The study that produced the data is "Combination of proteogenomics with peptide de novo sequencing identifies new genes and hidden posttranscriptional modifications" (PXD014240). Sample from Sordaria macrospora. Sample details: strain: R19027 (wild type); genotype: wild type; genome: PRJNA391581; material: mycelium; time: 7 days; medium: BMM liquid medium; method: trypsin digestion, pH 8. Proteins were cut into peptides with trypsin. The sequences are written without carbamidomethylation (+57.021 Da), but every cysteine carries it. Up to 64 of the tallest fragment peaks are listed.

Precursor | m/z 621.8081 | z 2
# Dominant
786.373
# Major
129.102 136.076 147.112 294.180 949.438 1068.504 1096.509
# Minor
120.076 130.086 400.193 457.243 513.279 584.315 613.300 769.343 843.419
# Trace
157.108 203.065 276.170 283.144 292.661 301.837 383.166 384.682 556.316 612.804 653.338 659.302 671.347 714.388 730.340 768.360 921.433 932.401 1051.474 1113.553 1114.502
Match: RGADLASDYFK
Est. probability: 0.99
Modifications: none; Protein: GTP cyclohydrolase II (SMACR_07018, A0A8S8ZCW7); Residues: 415-425; Taxon: Sordaria macrospora
Annotated peaks:
| m/z | ion |
|---|---|
| 129.102 | y1-H2O |
| 130.086 | y1-NH3 |
| 136.076 | imm Y |
| 147.112 | y1 |
| 203.065 | internal-SD |
| 276.170 | y2-H2O |
| 292.661 | b6++ |
| 294.180 | y2 |
| 383.166 | b4-NH3 |
| 384.682 | b8-H2O++ |
| 400.193 | b4 |
| 457.243 | y3 |
| 513.279 | b5 |
| 556.316 | a6 |
| 584.315 | b6 |
| 612.804 | precursor-H2O++ |
| 613.300 | precursor-NH3++ |
| 653.338 | b7-H2O |
| 659.302 | y5 |
| 671.347 | b7 |
| 730.340 | y6 |
| 768.360 | b8-H2O |
| 769.343 | b8-NH3 |
| 786.373 | b8 |
| 843.419 | y7 |
| 932.401 | b9-NH3 |
| 949.438 | b9 |
| 1068.504 | y10-H2O |
| 1096.509 | b10 |